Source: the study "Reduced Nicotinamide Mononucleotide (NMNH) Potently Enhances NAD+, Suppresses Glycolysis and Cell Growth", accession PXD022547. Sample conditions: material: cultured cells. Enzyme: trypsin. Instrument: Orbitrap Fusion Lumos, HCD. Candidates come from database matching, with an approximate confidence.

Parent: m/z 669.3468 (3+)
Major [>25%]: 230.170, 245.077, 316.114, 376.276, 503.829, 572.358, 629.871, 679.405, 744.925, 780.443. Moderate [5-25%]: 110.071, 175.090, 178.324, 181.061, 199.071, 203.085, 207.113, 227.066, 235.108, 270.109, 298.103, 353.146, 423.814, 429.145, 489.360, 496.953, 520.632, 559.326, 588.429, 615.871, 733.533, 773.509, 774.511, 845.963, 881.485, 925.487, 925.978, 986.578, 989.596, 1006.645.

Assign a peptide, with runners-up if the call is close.
EDAMAMVDHC(+57.02)LK(+229.16)K(+229.16)
Estimated confidence: very high

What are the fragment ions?
imm. H at 110.071; int AM-CO at 175.090; int AM at 203.085; b2-H2O at 227.066; cleaved tag at 230.170; b2 at 245.077; b3-H2O at 298.103; b3 at 316.114; y1 at 376.276; y3²⁺ at 423.814; b4-H2O at 429.145; y4²⁺ at 503.829; y5²⁺ at 572.358; y6²⁺ at 629.871; y7²⁺ at 679.405; y2 at 733.533; y8²⁺ at 744.925; y9²⁺ at 780.443; y10²⁺ at 845.963; y11²⁺ at 881.485; y4 at 1006.645

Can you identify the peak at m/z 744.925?
The annotation at m/z 744.925 is y8²⁺, which stands for the last 8 residues (MVDHCLKK), charge 2+.

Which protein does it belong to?
Matrin-3 (MATR3, P43243), residues 543 to 555.

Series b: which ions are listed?
b2 and b3.

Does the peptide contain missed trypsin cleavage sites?
The sequence shows 1: after K12.